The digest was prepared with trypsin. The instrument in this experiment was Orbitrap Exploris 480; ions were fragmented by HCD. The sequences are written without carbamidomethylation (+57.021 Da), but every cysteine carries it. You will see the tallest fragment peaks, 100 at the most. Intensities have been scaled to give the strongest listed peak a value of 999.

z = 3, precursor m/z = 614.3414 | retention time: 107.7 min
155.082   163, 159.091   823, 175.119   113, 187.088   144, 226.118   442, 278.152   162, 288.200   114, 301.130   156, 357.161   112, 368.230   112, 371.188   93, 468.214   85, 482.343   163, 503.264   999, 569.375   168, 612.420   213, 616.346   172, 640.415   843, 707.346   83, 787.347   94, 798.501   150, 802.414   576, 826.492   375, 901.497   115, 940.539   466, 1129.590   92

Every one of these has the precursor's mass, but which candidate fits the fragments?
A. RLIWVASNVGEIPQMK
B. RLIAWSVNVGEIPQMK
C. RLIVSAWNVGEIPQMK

C
Count the b and y ions that match: 7 for A, 7 for B and 9 for C.

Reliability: almost certain, 99%
Peak labels:
imm. W: 159.091
int. PQ: 226.118
y2: 278.152
int. WN: 301.130
int. PQM: 357.161
b4: 482.343
y4: 503.264
b5: 569.375
a6: 612.420
y5: 616.346
b6: 640.415
a7: 798.501
y7: 802.414
b7: 826.492
b8: 940.539